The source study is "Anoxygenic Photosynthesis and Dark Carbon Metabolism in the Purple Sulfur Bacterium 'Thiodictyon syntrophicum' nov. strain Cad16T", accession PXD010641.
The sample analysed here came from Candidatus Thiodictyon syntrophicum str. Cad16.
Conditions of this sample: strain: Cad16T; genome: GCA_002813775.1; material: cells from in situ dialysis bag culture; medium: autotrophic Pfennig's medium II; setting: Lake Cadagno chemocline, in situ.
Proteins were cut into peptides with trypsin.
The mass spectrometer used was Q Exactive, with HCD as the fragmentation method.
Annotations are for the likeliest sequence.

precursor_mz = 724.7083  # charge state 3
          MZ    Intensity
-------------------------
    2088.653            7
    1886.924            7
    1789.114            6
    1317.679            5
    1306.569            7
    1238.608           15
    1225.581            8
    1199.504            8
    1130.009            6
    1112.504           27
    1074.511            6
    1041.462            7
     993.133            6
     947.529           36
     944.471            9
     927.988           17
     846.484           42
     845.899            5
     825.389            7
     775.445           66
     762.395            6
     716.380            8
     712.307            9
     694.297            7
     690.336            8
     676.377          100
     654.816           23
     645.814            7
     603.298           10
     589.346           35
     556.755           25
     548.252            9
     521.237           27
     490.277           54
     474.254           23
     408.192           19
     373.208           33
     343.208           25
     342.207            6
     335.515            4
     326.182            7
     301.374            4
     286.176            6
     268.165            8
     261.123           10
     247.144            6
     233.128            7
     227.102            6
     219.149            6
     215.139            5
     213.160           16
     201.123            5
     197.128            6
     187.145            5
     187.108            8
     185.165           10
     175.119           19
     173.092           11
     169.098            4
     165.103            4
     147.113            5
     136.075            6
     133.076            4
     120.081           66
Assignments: 120.081 is imm(F) | 169.098 is PA internal | 173.092 is TA internal | 175.119 is y1 | 187.108 is VS internal | 187.145 is LT-28 internal | 197.128 is LT-18 internal | 215.139 is LT internal | 219.149 is VF-28 internal | 247.144 is VF internal | 268.165 is ALT-18 internal | 286.176 is ALT internal | 326.182 is y3-17 | 343.208 is y3 | 490.277 is y4 | 521.237 is b9^2+ | 556.755 is b10^2+ | 589.346 is y5 | 654.816 is b12-18^2+ | 676.377 is y6 | 690.336 is b13-18^2+ | 694.297 is b6-18 | 712.307 is b6 | 775.445 is y7 | 825.389 is b7 | 846.484 is y8 | 947.529 is y9 | 1041.462 is b9 | 1112.504 is b10 | 1225.581 is b11
Best candidate: EM[Oxidation]AHNLLTDALTAVSVFPAR, confident, 99%
Modified residues: oxidation on M2
Formula: C95H154N26O30S
Calculated monoisotopic mass: 2171.1045 Da
Precursor mass error: -0.7 ppm
Backbone bonds with an ion: 12 of 19
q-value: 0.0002
Source protein: (2E,6E)-farnesyl diphosphate synthase (THSYN_23365, A0A2K8UDJ6)
Position in protein: 262-281
Order not shown by the fragments: E1-L6, T8-D9, P18-A19